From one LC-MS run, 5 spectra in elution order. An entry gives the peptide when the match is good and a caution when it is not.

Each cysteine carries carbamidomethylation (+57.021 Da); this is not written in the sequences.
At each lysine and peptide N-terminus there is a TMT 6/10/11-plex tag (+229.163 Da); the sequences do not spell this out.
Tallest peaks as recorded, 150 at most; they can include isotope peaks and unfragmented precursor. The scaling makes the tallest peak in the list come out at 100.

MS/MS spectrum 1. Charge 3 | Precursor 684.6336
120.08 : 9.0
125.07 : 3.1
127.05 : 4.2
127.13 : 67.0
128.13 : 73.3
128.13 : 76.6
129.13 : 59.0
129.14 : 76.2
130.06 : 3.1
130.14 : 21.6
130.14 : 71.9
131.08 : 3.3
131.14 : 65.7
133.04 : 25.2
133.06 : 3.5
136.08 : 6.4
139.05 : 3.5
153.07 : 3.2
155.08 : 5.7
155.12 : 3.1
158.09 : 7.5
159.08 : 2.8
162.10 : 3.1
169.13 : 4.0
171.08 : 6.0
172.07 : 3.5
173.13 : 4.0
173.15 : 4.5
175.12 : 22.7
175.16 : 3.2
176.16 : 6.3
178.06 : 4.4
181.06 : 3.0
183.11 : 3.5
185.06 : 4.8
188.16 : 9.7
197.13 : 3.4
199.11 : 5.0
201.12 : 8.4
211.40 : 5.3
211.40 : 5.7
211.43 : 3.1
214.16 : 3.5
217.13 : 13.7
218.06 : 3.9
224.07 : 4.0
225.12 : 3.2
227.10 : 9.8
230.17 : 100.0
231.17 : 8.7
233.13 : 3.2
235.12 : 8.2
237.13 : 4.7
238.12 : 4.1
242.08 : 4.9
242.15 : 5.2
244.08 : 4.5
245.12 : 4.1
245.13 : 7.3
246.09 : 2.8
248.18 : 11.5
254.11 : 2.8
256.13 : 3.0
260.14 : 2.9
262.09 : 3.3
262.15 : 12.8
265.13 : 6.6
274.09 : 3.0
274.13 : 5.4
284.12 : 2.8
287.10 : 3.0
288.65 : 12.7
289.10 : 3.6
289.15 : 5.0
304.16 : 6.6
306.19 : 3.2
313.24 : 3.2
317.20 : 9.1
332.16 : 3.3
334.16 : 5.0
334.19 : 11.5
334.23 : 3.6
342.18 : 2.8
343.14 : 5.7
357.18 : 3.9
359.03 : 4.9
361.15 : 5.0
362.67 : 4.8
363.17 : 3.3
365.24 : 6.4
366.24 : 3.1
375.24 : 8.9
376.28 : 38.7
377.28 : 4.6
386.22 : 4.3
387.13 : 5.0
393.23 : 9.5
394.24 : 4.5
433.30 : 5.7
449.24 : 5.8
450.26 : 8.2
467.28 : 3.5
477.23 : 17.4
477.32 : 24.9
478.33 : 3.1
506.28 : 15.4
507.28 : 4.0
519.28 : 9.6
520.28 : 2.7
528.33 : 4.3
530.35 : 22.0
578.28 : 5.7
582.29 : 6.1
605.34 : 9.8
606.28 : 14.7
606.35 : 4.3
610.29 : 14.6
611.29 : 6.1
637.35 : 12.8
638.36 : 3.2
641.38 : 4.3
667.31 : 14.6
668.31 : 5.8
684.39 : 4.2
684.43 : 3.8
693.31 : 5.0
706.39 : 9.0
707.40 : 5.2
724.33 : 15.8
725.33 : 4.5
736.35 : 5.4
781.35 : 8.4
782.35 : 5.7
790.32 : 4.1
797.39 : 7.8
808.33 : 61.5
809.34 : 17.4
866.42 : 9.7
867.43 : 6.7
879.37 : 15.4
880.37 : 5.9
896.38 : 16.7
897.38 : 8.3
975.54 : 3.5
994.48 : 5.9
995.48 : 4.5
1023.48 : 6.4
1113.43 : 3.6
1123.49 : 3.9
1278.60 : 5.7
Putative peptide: YGCGGGDCGACTVMISR selected as M+2, near certain
Labelled peaks: 127.13 (tag reporter), 128.13 (tag reporter), 128.13 (tag reporter), 129.13 (tag reporter), 129.14 (tag reporter), 130.14 (tag reporter), 130.14 (tag reporter), 131.14 (tag reporter), 133.04 (Imm-C(cam)), 136.08 (Imm-Y), 158.09 (y1-NH3), 172.07 (int GGG), 175.12 (y1), 230.17 (intact tag), 231.17 (intact tag 13C), 245.12 (y2-NH3), 245.13 (y4-NH3 2+), 262.15 (y2), 287.10 (int GGGD), 289.10 (int CGA), 332.16 (int TVM), 343.14 (int CTV-H2O), 361.15 (int CTV), 365.24 (a1), 366.24 (a1 13C), 375.24 (y3), 393.23 (b1), 394.24 (b1 13C), 450.26 (b2), 506.28 (y4), 507.28 (y4 13C), 582.29 (a3), 605.34 (y5), 606.35 (y5 13C), 610.29 (b3), 611.29 (b3 13C), 667.31 (b4), 668.31 (b4 13C), 706.39 (y6), 707.40 (y6 13C), 724.33 (b5), 725.33 (b5 13C), 781.35 (b6), 782.35 (b6 13C), 866.42 (y7), 867.43 (y7 13C), 896.38 (b7), 897.38 (b7 13C), 994.48 (y9), 995.48 (y9 13C), 1113.43 (b9)

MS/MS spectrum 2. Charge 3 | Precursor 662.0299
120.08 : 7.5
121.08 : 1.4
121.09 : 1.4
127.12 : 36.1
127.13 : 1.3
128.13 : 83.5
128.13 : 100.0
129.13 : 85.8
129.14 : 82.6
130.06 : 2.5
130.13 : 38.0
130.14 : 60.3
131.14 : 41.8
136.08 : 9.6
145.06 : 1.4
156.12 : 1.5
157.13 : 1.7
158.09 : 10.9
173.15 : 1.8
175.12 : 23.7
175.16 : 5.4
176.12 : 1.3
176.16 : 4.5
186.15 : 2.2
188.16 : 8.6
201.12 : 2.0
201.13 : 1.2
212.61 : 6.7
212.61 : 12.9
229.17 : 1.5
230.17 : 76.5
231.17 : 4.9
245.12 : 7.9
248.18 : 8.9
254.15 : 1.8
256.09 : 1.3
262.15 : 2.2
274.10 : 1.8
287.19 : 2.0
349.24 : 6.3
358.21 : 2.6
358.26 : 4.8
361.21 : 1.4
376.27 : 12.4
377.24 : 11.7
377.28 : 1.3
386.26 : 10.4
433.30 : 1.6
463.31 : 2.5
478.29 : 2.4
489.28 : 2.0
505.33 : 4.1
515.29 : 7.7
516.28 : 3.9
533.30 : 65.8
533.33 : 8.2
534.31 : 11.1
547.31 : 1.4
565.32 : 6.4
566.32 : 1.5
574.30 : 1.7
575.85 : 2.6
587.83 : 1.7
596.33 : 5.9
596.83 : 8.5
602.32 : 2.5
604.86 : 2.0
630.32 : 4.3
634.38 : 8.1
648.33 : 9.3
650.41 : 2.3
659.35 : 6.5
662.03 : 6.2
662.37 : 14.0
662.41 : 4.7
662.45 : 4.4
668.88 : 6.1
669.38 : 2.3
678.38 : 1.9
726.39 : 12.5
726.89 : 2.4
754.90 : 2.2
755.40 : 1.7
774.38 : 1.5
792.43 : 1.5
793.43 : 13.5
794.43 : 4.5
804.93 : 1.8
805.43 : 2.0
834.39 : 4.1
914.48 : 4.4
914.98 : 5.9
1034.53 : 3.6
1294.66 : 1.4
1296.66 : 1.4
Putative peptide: FTSLDKGEN[+0.9840]GTLSR, near certain
Labelled peaks: 120.08 (Imm-F), 121.08 (Imm-F 13C), 127.12 (tag reporter), 127.13 (tag reporter), 128.13 (tag reporter), 128.13 (tag reporter), 129.13 (tag reporter), 129.14 (tag reporter), 130.13 (tag reporter), 130.14 (tag reporter), 131.14 (tag reporter), 158.09 (y1-NH3), 175.12 (y1), 176.12 (y1 13C), 201.12 (int SL), 230.17 (intact tag), 231.17 (intact tag 13C), 245.12 (y2-NH3), 256.09 (int N[+0.9840]GT-H2O), 262.15 (y2), 274.10 (int N[+0.9840]GT), 349.24 (a1), 358.21 (y3-NH3), 377.24 (b1), 478.29 (b2), 515.29 (y5-H2O), 516.28 (y5-NH3), 533.30 (y5), 534.31 (y5 13C), 547.31 (b3-H2O), 565.32 (b3), 566.32 (b3 13C), 575.85 (b6 2+), 596.33 (y9 2+), 596.83 (y9 2+ 13C), 630.32 (y6-H2O), 648.33 (y6), 659.35 (int DKGE), 662.03 (precursor 3+), 662.37 (precursor 3+ 13C), 668.88 (b8 2+), 669.38 (b8 2+ 13C), 726.39 (b9 2+), 726.89 (b9 2+ 13C), 754.90 (b10 2+), 755.40 (b10 2+ 13C), 793.43 (b5), 794.43 (b5 13C), 805.43 (b11 2+), 834.39 (y8)

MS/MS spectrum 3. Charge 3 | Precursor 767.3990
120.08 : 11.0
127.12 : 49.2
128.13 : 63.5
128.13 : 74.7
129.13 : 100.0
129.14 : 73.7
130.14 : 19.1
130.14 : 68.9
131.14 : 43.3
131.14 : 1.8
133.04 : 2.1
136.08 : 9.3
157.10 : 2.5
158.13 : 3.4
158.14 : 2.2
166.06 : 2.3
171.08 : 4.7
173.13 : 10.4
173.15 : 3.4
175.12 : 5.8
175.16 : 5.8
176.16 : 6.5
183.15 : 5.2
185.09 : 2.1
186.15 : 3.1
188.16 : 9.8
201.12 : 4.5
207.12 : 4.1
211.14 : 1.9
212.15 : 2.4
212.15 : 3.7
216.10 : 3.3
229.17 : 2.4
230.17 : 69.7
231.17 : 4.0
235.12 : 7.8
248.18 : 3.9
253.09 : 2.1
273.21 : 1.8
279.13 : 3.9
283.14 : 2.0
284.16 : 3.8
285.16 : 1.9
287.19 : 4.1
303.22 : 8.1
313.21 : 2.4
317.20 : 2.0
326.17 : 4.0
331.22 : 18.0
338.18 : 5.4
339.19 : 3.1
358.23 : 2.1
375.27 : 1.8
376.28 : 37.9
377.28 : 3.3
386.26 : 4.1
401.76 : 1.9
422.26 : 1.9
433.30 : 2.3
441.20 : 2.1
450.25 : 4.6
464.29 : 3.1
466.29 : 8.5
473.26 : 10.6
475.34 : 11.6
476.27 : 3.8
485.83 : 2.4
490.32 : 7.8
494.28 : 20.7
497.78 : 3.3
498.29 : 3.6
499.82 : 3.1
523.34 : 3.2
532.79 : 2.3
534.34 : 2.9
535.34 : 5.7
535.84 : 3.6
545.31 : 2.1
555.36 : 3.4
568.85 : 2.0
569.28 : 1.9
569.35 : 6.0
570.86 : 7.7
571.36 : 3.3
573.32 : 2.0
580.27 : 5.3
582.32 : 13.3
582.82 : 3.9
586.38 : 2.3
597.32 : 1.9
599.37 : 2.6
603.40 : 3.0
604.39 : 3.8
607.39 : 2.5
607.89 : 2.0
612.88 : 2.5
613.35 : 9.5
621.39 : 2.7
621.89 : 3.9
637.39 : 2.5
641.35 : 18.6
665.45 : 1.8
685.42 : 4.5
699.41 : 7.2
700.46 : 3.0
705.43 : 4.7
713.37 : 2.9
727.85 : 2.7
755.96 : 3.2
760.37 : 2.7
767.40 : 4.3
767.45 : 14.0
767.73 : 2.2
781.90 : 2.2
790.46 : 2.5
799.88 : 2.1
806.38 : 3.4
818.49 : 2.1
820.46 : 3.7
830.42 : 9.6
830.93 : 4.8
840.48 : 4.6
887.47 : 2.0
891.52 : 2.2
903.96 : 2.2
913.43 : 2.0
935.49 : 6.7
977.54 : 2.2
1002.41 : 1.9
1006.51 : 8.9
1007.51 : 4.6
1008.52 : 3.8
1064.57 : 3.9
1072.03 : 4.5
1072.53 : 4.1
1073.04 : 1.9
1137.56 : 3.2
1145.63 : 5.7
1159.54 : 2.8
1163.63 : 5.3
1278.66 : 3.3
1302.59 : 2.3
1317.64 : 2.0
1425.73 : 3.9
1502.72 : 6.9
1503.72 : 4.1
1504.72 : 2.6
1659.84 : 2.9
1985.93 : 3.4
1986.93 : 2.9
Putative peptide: none found

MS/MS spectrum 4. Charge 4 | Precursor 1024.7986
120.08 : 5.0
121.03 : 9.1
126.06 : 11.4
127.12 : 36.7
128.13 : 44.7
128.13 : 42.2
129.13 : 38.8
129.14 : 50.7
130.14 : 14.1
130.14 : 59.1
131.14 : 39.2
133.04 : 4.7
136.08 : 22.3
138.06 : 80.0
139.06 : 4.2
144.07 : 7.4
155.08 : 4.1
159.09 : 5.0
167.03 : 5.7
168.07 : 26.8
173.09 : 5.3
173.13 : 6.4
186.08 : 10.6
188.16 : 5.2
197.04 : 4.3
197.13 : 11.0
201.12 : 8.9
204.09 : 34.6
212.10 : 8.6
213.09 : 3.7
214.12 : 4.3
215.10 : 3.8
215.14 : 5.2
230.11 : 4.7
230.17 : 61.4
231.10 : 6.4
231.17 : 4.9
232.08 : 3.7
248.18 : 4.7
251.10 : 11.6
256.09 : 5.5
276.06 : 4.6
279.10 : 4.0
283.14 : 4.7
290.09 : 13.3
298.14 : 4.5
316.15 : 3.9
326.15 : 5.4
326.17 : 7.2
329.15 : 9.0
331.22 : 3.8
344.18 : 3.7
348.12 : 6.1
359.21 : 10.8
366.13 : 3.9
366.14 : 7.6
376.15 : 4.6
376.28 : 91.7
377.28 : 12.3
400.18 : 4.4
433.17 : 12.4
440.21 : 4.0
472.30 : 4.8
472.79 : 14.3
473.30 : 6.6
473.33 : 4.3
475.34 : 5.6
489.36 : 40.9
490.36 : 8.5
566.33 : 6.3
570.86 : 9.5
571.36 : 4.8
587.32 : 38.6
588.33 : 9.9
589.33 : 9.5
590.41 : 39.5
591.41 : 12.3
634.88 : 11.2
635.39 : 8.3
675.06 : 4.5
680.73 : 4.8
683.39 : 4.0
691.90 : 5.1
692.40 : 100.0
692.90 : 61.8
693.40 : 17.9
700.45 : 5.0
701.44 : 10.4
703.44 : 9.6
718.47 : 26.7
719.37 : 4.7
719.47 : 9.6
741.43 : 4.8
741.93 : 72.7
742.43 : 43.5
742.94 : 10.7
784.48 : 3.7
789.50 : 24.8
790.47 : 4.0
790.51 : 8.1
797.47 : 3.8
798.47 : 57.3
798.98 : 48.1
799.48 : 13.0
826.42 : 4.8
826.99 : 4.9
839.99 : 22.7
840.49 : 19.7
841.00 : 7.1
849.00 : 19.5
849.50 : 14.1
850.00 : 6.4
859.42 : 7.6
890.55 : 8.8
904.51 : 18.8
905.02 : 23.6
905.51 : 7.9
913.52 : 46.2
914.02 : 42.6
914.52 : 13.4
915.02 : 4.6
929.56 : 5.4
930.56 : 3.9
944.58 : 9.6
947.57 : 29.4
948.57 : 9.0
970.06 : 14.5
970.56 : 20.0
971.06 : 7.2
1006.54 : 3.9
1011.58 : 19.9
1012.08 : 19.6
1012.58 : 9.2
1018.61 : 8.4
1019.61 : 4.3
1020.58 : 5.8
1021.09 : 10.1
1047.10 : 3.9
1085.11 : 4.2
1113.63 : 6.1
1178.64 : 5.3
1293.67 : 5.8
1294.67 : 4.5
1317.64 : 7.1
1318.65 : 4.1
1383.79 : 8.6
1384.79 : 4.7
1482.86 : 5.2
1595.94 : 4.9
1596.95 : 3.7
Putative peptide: ELDKPVQDVITELTAGGVDYSLDCAGTAQTLK selected as M+1, near certain
Labelled peaks: 127.12 (tag reporter), 128.13 (tag reporter), 128.13 (tag reporter), 129.13 (tag reporter), 129.14 (tag reporter), 130.14 (tag reporter), 130.14 (tag reporter), 131.14 (tag reporter), 133.04 (Imm-C(cam)), 136.08 (Imm-Y), 155.08 (int TA-H2O), 173.09 (int TA), 173.13 (int SL-CO), 197.13 (int PV), 201.12 (int SL), 212.10 (int QT-H2O), 213.09 (int TE-H2O), 214.12 (int GGV), 215.10 (int DV), 215.14 (int IT), 230.11 (int QT), 230.17 (intact tag), 231.10 (int TE), 231.17 (intact tag 13C), 232.08 (int CA), 251.10 (int YS), 276.06 (int DC), 279.10 (int DY), 298.14 (int SLD-H2O), 316.15 (int SLD), 326.17 (int ITE-H2O), 329.15 (int GGVD), 331.22 (a1), 344.18 (int ITE), 348.12 (int DYS-H2O), 359.21 (b1), 366.13 (int DYS), 376.28 (y1), 377.28 (y1 13C), 440.21 (int PVQD), 472.30 (b2), 472.79 (b4 2+), 473.30 (b4 2+ 13C), 489.36 (y2), 490.36 (y2 13C), 570.86 (b6 2+), 571.36 (b6 2+ 13C), 587.32 (b3), 588.33 (b3 13C), 590.41 (y3), 591.41 (y3 13C), 634.88 (b7 2+), 635.39 (b7 2+ 13C), 683.39 (b8-H2O 2+), 692.40 (b8 2+), 692.90 (b8 2+ 13C), 693.40 (b8 2+ 13C2), 700.45 (y4-H2O), 701.44 (y4-NH3), 718.47 (y4), 719.47 (y4 13C), 741.93 (b9 2+), 742.43 (b9 2+ 13C), 742.94 (b9 2+ 13C2), 789.50 (y5), 790.51 (y5 13C), 798.47 (b10 2+), 798.98 (b10 2+ 13C), 799.48 (b10 2+ 13C2), 839.99 (b11-H2O 2+), 840.49 (b11-H2O 2+ 13C), 841.00 (b11-H2O 2+ 13C2), 849.00 (b11 2+), 849.50 (b11 2+ 13C), 850.00 (b11 2+ 13C2), 890.55 (y6), 904.51 (b12-H2O 2+), 905.02 (b12-H2O 2+ 13C), 905.51 (b12-H2O 2+ 13C2), 913.52 (b12 2+), 914.02 (b12 2+ 13C), 914.52 (b12 2+ 13C2), 915.02 (b12 2+ 13C3), 929.56 (y7-H2O), 930.56 (y7-H2O 13C), 944.58 (b4), 947.57 (y7), 948.57 (y7 13C), 970.06 (b13 2+), 970.56 (b13 2+ 13C), 971.06 (b13 2+ 13C2), 1011.58 (b14-H2O 2+), 1012.08 (b14-H2O 2+ 13C), 1012.58 (b14-H2O 2+ 13C2), 1018.61 (y8), 1019.61 (y8 13C), 1020.58 (b14 2+), 1021.09 (b14 2+ 13C), 1047.10 (b15-H2O 2+), 1178.64 (y9), 1293.67 (y10), 1294.67 (y10 13C), 1383.79 (b8), 1384.79 (b8 13C), 1482.86 (b9), 1595.94 (b10), 1596.95 (b10 13C)

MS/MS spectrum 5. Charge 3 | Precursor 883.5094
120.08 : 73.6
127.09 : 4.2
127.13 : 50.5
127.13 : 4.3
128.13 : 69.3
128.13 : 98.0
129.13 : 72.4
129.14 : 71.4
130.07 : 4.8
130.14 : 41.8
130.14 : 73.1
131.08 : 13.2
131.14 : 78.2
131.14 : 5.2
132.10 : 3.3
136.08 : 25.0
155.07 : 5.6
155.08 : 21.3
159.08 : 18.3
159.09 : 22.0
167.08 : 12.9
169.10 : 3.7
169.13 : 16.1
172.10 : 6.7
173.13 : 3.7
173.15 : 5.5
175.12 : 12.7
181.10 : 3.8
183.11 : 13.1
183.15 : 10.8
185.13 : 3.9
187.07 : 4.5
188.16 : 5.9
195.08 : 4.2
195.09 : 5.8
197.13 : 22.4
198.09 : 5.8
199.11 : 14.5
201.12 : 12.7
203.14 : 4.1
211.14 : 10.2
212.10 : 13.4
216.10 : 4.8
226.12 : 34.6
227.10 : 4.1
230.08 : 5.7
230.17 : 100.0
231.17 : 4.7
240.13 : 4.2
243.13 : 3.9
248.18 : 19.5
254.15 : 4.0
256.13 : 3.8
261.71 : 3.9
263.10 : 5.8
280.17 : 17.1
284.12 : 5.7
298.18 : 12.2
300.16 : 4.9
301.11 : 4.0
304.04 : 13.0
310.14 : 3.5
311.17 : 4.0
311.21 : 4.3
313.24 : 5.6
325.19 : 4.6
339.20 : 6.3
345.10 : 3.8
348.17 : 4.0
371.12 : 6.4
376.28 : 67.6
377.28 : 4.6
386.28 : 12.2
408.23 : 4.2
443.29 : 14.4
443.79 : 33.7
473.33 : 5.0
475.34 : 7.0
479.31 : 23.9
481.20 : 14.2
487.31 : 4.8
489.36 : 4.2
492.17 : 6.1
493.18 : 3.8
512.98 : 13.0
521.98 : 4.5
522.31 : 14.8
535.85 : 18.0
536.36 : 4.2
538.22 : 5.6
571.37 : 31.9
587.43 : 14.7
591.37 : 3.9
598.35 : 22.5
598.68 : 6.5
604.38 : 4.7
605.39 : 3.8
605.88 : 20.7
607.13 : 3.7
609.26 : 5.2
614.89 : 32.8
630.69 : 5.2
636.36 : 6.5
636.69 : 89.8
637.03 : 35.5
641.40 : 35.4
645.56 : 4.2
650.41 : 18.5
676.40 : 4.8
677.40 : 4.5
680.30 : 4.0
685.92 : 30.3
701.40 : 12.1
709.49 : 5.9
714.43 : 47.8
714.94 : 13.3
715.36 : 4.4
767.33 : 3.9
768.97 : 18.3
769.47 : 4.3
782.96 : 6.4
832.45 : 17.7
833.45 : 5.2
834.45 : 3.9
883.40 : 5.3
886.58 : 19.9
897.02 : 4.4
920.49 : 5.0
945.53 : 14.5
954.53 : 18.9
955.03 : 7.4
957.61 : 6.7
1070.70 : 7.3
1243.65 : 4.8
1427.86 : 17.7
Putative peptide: KIADALASAAGHLDDLPGALSAL, near certain
Labelled peaks: 127.13 (tag reporter), 127.13 (tag reporter), 128.13 (tag reporter), 128.13 (tag reporter), 129.13 (tag reporter), 129.14 (tag reporter), 130.14 (tag reporter), 130.14 (tag reporter), 131.14 (tag reporter), 131.14 (tag reporter), 132.10 (y1), 185.13 (y2-H2O), 203.14 (y2), 226.12 (int PGA), 230.17 (intact tag), 231.17 (intact tag 13C), 300.16 (int IAD), 339.20 (int LPGA), 386.28 (b3 2+), 443.79 (b4 2+), 479.31 (b5 2+), 481.20 (int HLDD), 535.85 (b6 2+), 536.36 (b6 2+ 13C), 571.37 (b7 2+), 587.43 (b1), 605.88 (b8-H2O 2+), 614.89 (b8 2+), 641.40 (b9-H2O 2+), 650.41 (b9 2+), 685.92 (b10 2+), 714.43 (b11 2+), 714.94 (b11 2+ 13C), 782.96 (b12 2+), 886.58 (b4), 897.02 (b14 2+), 945.53 (b15-H2O 2+), 954.53 (b15 2+), 955.03 (b15 2+ 13C), 957.61 (b5), 1070.70 (b6), 1427.86 (b11)

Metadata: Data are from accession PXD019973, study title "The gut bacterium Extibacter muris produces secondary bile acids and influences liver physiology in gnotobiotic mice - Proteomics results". The sample was taken from Mus musculus. Experimental condition: material: liver. Enzyme used for proteolysis: trypsin. The instrument was Q Exactive HF.